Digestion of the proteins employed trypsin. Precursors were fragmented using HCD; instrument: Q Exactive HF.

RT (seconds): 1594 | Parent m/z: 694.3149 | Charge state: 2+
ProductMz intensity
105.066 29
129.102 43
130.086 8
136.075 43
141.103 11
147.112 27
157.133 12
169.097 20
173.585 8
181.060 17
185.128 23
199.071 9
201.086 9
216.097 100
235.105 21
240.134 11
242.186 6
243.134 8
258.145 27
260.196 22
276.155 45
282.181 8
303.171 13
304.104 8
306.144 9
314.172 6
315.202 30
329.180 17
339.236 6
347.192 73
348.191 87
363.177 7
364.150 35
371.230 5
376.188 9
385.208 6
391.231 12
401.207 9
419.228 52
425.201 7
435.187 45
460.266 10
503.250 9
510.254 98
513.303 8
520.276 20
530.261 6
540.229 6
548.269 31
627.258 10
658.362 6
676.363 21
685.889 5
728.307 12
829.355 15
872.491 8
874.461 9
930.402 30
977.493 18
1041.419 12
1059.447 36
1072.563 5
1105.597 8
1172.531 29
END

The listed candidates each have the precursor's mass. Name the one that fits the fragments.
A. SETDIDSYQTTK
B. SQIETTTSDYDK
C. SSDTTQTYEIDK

B: SQIETTTSDYDK. Matched b and y ions: 1 for A, 11 for B and 1 for C.

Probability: 0.99
Fragment matches: y1 = 147.112, y3 = 425.201, y4 = 540.229, y5 = 627.258, y6 = 728.307, y7 = 829.355, y8 = 930.402, y9 = 1059.447, y10 = 1172.531, b2 = 216.097, b3 = 329.180, y1-18 = 129.102, y1-17 = 130.086, b2-17 = 199.071, imm. Y = 136.075